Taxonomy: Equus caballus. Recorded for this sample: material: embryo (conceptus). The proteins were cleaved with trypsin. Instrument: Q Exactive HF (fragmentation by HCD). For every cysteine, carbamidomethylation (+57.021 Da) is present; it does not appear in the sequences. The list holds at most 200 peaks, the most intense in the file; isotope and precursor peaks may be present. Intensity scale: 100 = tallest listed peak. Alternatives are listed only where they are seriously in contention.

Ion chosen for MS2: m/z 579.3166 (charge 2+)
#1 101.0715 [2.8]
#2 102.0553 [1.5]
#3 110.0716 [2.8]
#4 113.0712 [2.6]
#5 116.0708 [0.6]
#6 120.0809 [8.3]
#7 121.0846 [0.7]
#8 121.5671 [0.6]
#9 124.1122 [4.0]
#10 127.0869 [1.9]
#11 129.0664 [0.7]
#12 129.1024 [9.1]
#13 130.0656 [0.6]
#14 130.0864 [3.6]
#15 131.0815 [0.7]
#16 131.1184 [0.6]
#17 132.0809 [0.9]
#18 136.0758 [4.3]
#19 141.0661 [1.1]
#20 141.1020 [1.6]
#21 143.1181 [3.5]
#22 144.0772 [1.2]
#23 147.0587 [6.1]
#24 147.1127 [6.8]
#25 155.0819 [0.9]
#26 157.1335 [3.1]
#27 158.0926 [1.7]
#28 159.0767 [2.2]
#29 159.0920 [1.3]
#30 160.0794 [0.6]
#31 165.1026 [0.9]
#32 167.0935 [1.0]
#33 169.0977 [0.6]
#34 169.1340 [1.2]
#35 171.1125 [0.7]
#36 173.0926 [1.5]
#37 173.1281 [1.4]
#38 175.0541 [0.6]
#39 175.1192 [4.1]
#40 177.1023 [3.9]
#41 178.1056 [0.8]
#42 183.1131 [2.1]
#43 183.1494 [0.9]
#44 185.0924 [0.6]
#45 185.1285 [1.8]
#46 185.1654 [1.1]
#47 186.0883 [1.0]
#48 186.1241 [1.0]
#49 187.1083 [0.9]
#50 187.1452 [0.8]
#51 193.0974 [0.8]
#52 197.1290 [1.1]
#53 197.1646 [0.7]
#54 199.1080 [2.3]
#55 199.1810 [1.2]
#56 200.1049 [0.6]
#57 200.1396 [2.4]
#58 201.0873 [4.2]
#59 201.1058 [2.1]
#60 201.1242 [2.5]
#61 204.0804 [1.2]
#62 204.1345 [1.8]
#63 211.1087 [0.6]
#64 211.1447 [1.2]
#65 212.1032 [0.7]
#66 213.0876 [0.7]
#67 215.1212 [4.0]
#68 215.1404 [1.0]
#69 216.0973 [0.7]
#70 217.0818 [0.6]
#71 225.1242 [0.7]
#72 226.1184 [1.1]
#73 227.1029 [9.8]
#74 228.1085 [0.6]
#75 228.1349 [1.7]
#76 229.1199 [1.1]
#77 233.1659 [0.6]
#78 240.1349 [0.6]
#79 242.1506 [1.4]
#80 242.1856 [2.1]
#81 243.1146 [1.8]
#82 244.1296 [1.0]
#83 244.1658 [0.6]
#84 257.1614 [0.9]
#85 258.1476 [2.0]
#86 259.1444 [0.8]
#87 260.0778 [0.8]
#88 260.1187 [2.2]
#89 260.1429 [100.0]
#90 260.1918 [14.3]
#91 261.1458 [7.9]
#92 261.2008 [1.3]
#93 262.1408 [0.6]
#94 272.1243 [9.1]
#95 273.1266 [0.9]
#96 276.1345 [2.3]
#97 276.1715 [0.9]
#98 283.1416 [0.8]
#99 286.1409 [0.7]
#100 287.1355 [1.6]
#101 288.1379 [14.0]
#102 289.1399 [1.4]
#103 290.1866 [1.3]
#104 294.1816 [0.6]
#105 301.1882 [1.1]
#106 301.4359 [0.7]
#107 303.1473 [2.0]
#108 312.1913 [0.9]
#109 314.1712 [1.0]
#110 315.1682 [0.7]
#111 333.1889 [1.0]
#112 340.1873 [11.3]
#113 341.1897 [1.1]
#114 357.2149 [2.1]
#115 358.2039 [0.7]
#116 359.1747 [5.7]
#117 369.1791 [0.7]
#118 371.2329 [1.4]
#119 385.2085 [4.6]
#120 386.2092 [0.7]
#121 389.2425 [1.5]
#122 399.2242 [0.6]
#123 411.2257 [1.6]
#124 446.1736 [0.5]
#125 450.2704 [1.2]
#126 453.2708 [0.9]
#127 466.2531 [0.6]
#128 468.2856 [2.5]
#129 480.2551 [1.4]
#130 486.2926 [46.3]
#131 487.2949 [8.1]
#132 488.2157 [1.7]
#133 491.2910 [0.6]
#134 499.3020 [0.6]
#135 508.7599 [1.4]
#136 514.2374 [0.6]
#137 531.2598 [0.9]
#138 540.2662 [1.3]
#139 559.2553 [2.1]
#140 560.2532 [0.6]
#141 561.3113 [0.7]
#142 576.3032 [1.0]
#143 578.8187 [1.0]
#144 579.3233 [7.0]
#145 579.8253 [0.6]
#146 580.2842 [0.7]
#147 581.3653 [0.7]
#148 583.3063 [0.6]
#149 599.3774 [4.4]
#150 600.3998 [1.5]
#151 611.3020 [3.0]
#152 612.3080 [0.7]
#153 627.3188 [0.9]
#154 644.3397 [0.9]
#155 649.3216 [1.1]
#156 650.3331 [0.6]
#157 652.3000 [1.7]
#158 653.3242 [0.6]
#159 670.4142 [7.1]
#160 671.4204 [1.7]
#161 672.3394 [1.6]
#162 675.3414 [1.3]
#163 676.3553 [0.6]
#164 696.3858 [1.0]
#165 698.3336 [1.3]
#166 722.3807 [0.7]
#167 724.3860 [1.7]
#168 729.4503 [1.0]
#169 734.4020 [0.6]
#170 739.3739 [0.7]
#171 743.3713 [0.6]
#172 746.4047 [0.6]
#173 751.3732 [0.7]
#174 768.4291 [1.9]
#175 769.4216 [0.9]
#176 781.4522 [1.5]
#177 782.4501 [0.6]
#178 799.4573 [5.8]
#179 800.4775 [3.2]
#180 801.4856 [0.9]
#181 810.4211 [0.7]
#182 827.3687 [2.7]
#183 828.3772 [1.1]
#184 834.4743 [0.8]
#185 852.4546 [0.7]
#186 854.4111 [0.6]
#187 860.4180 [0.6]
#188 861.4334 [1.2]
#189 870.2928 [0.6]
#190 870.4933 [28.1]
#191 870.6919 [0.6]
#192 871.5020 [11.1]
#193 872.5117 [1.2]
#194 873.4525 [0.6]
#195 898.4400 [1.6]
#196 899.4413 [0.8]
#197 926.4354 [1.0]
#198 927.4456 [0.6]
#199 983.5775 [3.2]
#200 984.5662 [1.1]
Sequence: [Carbamyl]-MIAEALPELK
Est. probability: 90%
Modifications: carbamylation on the N-terminus
Elemental formula: C51H88N12O16S
Calculated monoisotopic mass: 1156.6162 Da
Precursor mass error: +2.1 ppm
Share of listed intensity explained: 63%
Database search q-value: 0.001
Source protein: Malate dehydrogenase (MDH2, F6TYW4)
Organism: Equus caballus
Order not fixed by the main ion series: none
Explained peaks: 102.0553 is immonium E, 129.1024 is y1-18, 130.0864 is y1-17, 147.0587 is a1, 147.1127 is y1, 157.1335 is internal IA-28, 173.0926 is internal AE-28, 175.0541 is b1, 183.1494 is internal LP-28, 185.1285 is internal IA, 199.1080 is internal PE-28, 201.0873 is internal AE, 211.1447 is internal LP, 227.1029 is internal PE, 228.1085 is internal PE 13C, 242.1856 is y2-18, 260.1429 is a2, 261.1458 is a2 13C, 272.1243 is internal AEA, 273.1266 is internal AEA 13C, 288.1379 is b2, 289.1399 is b2 13C, 314.1712 is internal IAE, 340.1873 is internal LPE, 341.1897 is internal LPE 13C, 359.1747 is b3, 371.2329 is y3-18, 385.2085 is internal IAEA, 386.2092 is internal IAEA 13C, 389.2425 is y3, 411.2257 is internal EALP, 453.2708 is internal LPEL, 468.2856 is y4-18, 486.2926 is y4, 487.2949 is y4 13C, 488.2157 is b4, 531.2598 is a5, 559.2553 is b5, 581.3653 is y5-18, 599.3774 is y5, 644.3397 is a6, 670.4142 is y6, 671.4204 is y6 13C, 672.3394 is b6, 781.4522 is y7-18, 782.4501 is y7-18 13C, 799.4573 is y7, 870.4933 is y8, 871.5020 is y8 13C, 872.5117 is y8 13C2, 898.4400 is b8, 899.4413 is b8 13C, 983.5775 is y9